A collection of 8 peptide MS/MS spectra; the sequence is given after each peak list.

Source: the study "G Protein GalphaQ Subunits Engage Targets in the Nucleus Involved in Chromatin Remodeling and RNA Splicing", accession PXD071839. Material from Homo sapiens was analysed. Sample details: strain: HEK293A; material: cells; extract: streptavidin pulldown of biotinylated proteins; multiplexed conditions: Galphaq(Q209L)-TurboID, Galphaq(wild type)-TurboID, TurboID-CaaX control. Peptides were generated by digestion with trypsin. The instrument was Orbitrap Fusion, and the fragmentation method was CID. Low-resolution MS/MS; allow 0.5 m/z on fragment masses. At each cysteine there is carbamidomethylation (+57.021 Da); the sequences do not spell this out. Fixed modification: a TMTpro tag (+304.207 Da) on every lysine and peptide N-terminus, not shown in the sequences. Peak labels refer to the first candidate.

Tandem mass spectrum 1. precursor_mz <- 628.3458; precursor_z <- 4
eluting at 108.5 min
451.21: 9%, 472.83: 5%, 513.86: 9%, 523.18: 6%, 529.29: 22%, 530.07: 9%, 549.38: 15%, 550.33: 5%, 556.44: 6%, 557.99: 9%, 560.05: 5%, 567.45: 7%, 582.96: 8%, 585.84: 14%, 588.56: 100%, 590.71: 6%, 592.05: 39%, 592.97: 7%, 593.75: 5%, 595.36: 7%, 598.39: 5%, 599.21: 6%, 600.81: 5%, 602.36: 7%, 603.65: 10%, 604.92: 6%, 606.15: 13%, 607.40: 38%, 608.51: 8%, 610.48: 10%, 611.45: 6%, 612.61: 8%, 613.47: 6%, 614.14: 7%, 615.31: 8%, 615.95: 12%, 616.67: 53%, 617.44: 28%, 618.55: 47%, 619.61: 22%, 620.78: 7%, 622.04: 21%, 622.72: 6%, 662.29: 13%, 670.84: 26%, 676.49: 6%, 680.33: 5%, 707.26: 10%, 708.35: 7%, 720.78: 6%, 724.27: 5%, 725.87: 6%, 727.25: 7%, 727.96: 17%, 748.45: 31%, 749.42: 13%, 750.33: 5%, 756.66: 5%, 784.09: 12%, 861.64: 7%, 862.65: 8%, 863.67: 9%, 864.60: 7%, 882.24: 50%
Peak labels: 513.86 y10++, 549.38 y11++ +A, 670.84 y13++ +QD, 784.09 y15++ +IL, 882.24 y17++ +PV, 588.56 y17+++, 748.45 b4, 749.42 b4 13C
Sequences that fit:
* QALMPVILQDAPSAPGHAPHR: 0.90
Mods: only the fixed ones
Theoretical neutral mass: 2509.3548 Da
Precursor mass error: -0.3 ppm
Matched intensity: 29%
Cleavages seen: 5 of 20
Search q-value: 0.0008
Species: Homo sapiens

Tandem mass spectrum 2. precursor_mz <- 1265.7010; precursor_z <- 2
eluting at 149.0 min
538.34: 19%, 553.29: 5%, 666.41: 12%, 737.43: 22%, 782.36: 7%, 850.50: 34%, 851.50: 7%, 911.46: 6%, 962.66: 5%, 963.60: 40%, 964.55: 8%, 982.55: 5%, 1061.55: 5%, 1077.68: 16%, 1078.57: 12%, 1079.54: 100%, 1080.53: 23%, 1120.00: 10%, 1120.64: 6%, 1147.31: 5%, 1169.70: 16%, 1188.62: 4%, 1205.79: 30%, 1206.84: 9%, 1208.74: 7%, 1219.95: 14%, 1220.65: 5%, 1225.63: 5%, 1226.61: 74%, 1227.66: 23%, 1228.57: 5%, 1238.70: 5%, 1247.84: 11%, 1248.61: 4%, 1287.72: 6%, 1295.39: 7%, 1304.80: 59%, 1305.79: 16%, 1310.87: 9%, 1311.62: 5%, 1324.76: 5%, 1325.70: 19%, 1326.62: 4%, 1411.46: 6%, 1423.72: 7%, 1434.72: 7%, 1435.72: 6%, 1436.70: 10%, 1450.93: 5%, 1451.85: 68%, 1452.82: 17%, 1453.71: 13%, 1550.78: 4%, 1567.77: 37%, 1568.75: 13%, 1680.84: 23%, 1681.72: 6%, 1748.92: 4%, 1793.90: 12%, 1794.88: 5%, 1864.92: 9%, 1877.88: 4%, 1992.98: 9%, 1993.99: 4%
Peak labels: 538.34 y2 +SK, 782.36 y4 +ED, 911.46 y5 +E, 982.55 y6 +A, 1079.54 y7 +P, 1226.61 y8 +F, 1325.70 y9 +V, 1453.71 y10 +Q, 1567.77 y11 +N, 1680.84 y12 +I, 1793.90 y13 +L, 1864.92 y14 +A, 553.29 b2 +TF, 666.41 b3 +L, 737.43 b4 +A, 850.50 b5 +L, 963.60 b6 +I, 1077.68 b7 +N, 1205.79 b8 +Q, 1304.80 b9 +V, 1451.85 b10 +F, 1748.92 b13 +PAE, 1877.88 b14 +E, 1992.98 b15 +D, 1061.55 y7-H2O, 1208.74 y8-H2O, 1436.70 y10-NH3, 1550.78 y11-NH3, 1188.62 b8-NH3, 1287.72 b9-NH3, 1434.72 b10-NH3, 851.50 b5 13C, 1078.57 b7 13C, 1080.53 y7 13C, 1206.84 b8 13C, 1227.66 y8 13C, 1305.79 b9 13C, 1326.62 y9 13C, 1452.82 b10 13C, 1568.75 y11 13C, 1681.72 y12 13C, 1794.88 y13 13C, 1993.99 b15 13C
Sequences that fit:
* TFLALINQVFPAEEDSK: 0.99
Mods: only the fixed ones
Theoretical neutral mass: 2529.3976 Da
Precursor mass error: -4.0 ppm
Matched intensity: 85%
Cleavages seen: 14 of 16
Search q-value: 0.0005
Species: Homo sapiens

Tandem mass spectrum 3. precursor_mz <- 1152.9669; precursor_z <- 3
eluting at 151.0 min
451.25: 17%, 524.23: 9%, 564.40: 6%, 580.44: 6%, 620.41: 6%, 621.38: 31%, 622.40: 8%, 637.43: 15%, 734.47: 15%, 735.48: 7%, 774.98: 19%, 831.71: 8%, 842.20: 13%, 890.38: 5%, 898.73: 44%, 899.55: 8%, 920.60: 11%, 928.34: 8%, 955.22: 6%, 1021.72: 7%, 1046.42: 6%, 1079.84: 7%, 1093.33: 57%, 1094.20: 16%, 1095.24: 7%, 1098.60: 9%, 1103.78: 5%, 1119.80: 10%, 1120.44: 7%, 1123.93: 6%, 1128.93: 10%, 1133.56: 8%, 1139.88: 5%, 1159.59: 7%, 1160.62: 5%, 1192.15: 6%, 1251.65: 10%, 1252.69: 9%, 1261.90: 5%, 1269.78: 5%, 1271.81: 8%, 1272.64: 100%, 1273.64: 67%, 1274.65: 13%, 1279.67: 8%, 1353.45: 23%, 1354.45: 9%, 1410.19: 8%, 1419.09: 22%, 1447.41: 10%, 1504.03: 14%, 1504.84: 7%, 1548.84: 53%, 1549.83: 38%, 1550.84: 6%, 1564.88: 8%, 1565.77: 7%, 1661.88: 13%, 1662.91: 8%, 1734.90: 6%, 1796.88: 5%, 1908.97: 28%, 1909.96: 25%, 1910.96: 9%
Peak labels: 451.25 y1 +K, 564.40 y2 +L, 621.38 y3 +G, 734.47 y4 +L, 920.60 y5 +W, 1021.72 y6 +T, 1548.84 y11, 774.98 y11++, 1661.88 y12 +I, 831.71 y12++, 1093.33 y17++, 1046.42 b7, 1159.59 b8 +L, 1272.64 b9 +L, 898.73 b14++, 1908.97 b15 +I, 955.22 b15++, 1419.09 b23++, 1447.41 b24++ +G, 1504.03 b25++ +L, 1133.56 y7-NH3, 1353.45 b22-H2O++, 842.20 b13++ or b5, 622.40 y3 13C, 735.48 y4 13C, 1160.62 b8 13C, 1273.64 b9 13C, 1549.83 y11 13C, 1662.91 y12 13C, 1909.96 b15 13C
Sequences that fit:
* DTGTYGFLLPANQIIPTAEETWLGLK: 0.99
Mods: only the fixed ones
Theoretical neutral mass: 3455.8838 Da
Precursor mass error: -1.4 ppm
Matched intensity: 72%
Cleavages seen: 11 of 25
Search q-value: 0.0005
Species: Homo sapiens

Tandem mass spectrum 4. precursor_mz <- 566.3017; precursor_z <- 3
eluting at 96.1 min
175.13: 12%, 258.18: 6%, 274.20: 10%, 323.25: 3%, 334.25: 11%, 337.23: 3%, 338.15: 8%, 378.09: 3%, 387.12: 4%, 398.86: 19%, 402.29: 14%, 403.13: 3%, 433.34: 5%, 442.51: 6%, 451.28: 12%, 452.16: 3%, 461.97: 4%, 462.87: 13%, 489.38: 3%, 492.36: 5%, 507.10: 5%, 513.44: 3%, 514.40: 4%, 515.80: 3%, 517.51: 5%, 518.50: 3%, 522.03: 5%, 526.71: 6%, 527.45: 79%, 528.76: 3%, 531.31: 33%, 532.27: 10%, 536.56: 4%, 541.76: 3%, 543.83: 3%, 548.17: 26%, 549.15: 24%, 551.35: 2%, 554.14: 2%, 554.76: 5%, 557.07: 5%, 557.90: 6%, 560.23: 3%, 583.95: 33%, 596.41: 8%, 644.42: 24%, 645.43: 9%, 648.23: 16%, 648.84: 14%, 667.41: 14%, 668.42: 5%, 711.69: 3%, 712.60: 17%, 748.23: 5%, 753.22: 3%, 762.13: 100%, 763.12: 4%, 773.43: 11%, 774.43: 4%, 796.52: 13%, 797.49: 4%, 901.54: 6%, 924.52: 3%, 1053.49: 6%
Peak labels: 175.13 y1 +R, 274.20 y2 +V, 402.29 y3 +Q, 531.31 y4 +E, 644.42 y5 +L, 773.43 y6 +E, 901.54 y7 +Q, 451.28 y7++, 515.80 y8++ +E, 551.35 y9++ +A, 433.34 b1 +Q, 596.41 b2 +Y, 667.41 b3 +A, 334.25 b3++, 796.52 b4 +E, 398.86 b4++, 924.52 b5 +Q, 462.87 b5++, 1053.49 b6 +E, 527.45 b6++, 583.95 b7++ +L, 648.23 b8++ +E, 712.60 b9++ +Q, 762.13 b10++ +V, 403.13 y3 13C, 532.27 y4 13C, 645.43 y5 13C, 668.42 b3 13C, 774.43 y6 13C, 797.49 b4 13C
Sequences that fit:
* QYAEQELEQVR: 0.99
Mods: only the fixed ones
Theoretical neutral mass: 1695.8753 Da
Precursor mass error: +4.7 ppm
Matched intensity: 72%
Cleavages seen: 10 of 10
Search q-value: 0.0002
Species: Homo sapiens

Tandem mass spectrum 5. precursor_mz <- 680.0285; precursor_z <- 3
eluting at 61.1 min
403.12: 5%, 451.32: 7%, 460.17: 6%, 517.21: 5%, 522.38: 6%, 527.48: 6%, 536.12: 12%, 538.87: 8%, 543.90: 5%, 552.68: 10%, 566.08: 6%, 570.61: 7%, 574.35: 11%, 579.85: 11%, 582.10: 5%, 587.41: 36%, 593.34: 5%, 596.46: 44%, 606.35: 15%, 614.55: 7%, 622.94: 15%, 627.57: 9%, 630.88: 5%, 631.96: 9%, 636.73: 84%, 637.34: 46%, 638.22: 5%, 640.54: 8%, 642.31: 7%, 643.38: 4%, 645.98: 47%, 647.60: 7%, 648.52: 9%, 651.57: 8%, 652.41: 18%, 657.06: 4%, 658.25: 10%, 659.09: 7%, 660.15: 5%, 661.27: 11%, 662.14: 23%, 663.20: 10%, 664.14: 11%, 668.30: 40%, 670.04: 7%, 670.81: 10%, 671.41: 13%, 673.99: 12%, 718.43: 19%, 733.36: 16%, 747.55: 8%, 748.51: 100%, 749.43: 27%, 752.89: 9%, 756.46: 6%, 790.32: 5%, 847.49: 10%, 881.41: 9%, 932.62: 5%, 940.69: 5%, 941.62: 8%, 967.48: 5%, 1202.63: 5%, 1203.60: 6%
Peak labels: 451.32 y1 +K, 522.38 y2 +A, 651.57 y3 +E, 748.51 y4 +P, 847.49 y5 +V, 536.12 y7++ +HS, 579.85 y8++ +S, 967.48 b7, 552.68 b8++ +H, 596.46 b9++ +S, 645.98 b10++ +V, 587.41 b9-H2O++, 636.73 b10-H2O++, 673.99 p-H2O+++, 749.43 y4 13C
Sequences that fit:
* GNSSETSHSVPEAK: 0.99
Mods: only the fixed ones
Theoretical neutral mass: 2037.0624 Da
Precursor mass error: +0.6 ppm
Matched intensity: 46%
Cleavages seen: 8 of 13
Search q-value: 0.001
Species: Homo sapiens

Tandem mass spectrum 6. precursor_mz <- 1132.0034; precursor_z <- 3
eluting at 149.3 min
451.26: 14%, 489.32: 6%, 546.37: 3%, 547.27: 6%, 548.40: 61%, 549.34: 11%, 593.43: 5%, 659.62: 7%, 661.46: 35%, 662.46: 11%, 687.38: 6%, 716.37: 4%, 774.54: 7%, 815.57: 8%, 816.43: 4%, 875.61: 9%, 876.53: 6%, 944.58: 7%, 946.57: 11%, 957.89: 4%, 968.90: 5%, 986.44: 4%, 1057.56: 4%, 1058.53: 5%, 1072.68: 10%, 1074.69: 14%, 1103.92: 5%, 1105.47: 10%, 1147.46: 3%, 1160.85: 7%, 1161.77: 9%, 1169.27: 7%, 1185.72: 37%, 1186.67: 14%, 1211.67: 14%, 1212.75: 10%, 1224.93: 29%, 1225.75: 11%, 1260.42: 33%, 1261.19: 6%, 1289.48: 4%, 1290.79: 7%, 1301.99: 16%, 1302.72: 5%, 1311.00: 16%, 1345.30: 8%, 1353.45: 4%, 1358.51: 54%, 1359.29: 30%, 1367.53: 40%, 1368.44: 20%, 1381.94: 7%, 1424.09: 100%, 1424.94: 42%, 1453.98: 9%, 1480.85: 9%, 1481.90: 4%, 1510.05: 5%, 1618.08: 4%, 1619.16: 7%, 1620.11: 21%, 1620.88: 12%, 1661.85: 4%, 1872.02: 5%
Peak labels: 451.26 y1 +K, 548.40 y2 +P, 661.46 y3 +L, 774.54 y4 +I, 875.61 y5 +T, 946.57 y6 +A, 1074.69 y7 +Q, 1211.67 y8 +H, 1105.47 y17++, 1161.77 y18++ +L, 1510.05 y25++, 489.32 b2 +AL, 546.37 b3 +G, 716.37 b5 +LG, 815.57 b6 +V, 944.58 b7 +E, 1072.68 b8 +Q, 1185.72 b9 +L, 1381.94 b11 +PV, 1480.85 b12 +V, 1872.02 b15 +FED, 1160.85 b19++, 1224.93 b20++ +Q, 1260.42 b21++ +A, 1311.00 b22++ +T, 1367.53 b23++ +I, 1301.99 b22-H2O++, 1358.51 b23-H2O++, 1424.09 b24++ or y10, 549.34 y2 13C, 662.46 y3 13C, 816.43 b6 13C, 876.53 y5 13C, 1186.67 b9 13C, 1212.75 y8 13C, 1481.90 b12 13C
Sequences that fit:
* ALGLGVEQLPVVFEDVVLHQATILPK: 0.99
Mods: only the fixed ones
Theoretical neutral mass: 3392.9932 Da
Precursor mass error: -1.4 ppm
Matched intensity: 72%
Cleavages seen: 19 of 25
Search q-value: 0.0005
Species: Homo sapiens

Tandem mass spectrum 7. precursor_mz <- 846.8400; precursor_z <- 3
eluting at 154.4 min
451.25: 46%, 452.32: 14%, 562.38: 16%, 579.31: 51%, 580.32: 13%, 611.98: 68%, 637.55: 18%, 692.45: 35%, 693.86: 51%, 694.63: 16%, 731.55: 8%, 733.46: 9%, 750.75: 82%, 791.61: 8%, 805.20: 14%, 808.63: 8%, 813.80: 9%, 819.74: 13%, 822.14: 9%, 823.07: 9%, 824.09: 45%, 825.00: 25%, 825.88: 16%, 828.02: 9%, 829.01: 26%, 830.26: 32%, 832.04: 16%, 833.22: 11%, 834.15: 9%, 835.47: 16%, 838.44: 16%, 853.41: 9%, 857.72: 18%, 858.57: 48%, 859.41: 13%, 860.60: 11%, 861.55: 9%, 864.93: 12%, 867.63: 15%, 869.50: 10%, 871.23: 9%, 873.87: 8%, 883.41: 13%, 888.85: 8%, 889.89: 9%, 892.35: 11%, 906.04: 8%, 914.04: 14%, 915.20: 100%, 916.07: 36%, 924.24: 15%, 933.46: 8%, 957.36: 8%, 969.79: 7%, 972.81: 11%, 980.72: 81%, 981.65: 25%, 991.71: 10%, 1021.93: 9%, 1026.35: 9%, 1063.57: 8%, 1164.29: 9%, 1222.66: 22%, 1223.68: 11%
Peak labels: 451.25 y1 +K, 579.31 y2 +Q, 692.45 y3 +L, 892.35 y5 +SL, 731.55 b4, 637.55 b9++, 693.86 b10++ +I, 750.75 b11++ +L, 824.09 b12++ +F, 867.63 b13++ +S, 924.24 b14++ +L, 980.72 b15++ +L, 858.57 b13-H2O++, 915.20 b14-H2O++, 452.32 y1 13C, 580.32 y2 13C
Sequences that fit:
* LEAIQLDGEILFSLLQK: 0.90
Mods: only the fixed ones
Theoretical neutral mass: 2537.4966 Da
Precursor mass error: +0.6 ppm
Matched intensity: 48%
Cleavages seen: 9 of 16
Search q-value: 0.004
Species: Homo sapiens

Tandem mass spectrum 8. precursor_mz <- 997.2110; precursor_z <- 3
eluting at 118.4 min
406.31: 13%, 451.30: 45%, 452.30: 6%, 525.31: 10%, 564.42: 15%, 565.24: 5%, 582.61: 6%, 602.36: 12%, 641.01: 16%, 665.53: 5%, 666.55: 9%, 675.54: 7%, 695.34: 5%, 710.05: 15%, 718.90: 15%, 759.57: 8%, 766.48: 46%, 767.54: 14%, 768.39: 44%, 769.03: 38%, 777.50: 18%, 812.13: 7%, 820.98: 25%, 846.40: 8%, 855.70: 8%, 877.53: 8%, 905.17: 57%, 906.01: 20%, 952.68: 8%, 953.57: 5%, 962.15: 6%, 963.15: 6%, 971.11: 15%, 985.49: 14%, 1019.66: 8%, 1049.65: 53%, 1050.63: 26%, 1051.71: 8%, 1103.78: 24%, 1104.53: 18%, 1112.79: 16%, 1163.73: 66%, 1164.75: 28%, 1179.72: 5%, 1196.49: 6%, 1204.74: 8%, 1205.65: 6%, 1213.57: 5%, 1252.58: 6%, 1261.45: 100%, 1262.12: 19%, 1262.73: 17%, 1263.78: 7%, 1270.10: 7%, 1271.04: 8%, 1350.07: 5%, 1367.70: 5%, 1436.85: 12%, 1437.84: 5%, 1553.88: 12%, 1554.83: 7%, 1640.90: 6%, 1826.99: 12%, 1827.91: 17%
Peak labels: 451.30 y1 +K, 564.42 y2 +I, 665.53 y3 +T, 766.48 y4 +T, 952.68 y6 +SV, 1049.65 y7 +P, 525.31 y7++, 1163.73 y8 +N, 582.61 y8++, 1262.73 y9 +V, 675.54 y10++ +S, 1436.85 y11 +S, 406.31 b1 +T, 602.36 b3 +PV, 877.53 b5 +FQ, 1179.72 b8 +SSQ, 641.01 b9++ +T, 1367.70 b10 +S, 1553.88 b12 +SV, 777.50 b12++, 1640.90 b13 +S, 820.98 b13++, 1826.99 b15 +SV, 971.11 b16++ +N, 1019.66 b17++ +P, 1112.79 b19++ +SV, 1213.57 b21++ +TT, 1270.10 b22++ +I, 710.05 y11-H2O++, 759.57 y12-H2O++, 846.40 y14-H2O++, 905.17 b15-H2O++, 962.15 b16-H2O++, 1103.78 b19-H2O++, 1204.74 b21-H2O++, 1261.45 b22-H2O++, 718.90 y11++ or b11-H2O++, 768.39 y12++ or b12-H2O++, 452.30 y1 13C, 565.24 y2 13C, 767.54 y4 13C, 953.57 y6 13C, 1050.63 y7 13C, 1164.75 y8 13C, 1263.78 y9 13C, 1437.84 y11 13C, 1554.83 b12 13C
Sequences that fit:
* TPVFQSSQTSSVSSVNPSVTTIK: 0.99
Mods: only the fixed ones
Theoretical neutral mass: 2988.6265 Da
Precursor mass error: -5.1 ppm
Matched intensity: 81%
Cleavages seen: 16 of 22
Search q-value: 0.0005
Species: Homo sapiens